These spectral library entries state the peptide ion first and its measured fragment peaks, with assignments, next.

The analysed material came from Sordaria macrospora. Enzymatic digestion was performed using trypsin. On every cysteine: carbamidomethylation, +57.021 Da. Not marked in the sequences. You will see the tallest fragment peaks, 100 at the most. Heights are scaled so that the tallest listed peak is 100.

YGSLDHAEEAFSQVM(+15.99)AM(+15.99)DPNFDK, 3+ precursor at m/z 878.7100
183.149	5	?
212.103	5	?
216.098	14	?
227.103	8	?
240.134	10	?
244.093	4	?
258.109	4	?
262.141	15	y2
268.166	13	?
270.145	5	?
284.124	8	?
337.186	5	?
367.235	5	?
374.156	27	?
396.137	6	?
409.208	10	y3
438.271	5	?
466.743	5	?
474.200	9	int DPNF
509.220	7	?
509.306	5	?
511.251	13	?
513.263	5	?
523.246	6	y4
550.722	4	y9++
578.329	10	?
602.287	6	y5-H2O
611.261	5	?
620.303	100	y5
635.807	9	?
673.290	8	b6
699.360	6	?
712.363	24	?
730.376	37	?
735.328	21	y6
744.332	15	b7
799.395	4	?
805.393	6	?
816.433	5	?
818.361	7	y7-CH4SO
848.341	6	?
857.706	4	?
861.445	10	?
873.369	17	b8
882.363	24	y7
889.404	11	y8-CH4SO
890.395	5	?
898.465	5	?
910.397	7	?
916.475	10	?
923.389	4	?
931.441	6	?
932.460	7	?
947.412	9	?
953.408	30	y8
954.399	14	?
968.512	9	?
969.502	4	?
972.448	7	?
994.430	8	?
1002.418	19	b9
1003.395	9	?
1018.516	5	?
1036.437	33	y9-CH4SO
1055.433	5	b10-H2O
1056.464	4	?
1071.493	8	?
1073.456	61	b10
1075.511	6	?
1100.433	43	y9
1110.473	24	?
1128.486	9	?
1131.481	15	?
1135.507	20	y10-CH4SO
1152.583	5	?
1192.515	12	?
1199.513	13	y10
1216.587	11	?
1220.520	42	b11
1244.562	8	?
1270.603	22	?
1271.553	6	?
1281.673	12	?
1282.660	8	?
1287.641	25	?
1289.547	23	b12-H2O
1307.541	23	b12
1315.613	8	?
1320.599	5	?
1383.690	24	?
1384.676	5	?
1386.625	9	?
1417.590	25	b13-H2O
1435.614	8	b13
1436.626	10	b13 13C
1526.769	51	?
1534.657	5	b14
1535.670	9	?
1667.834	6	?
2632.284	17	?
Assignment confidence: high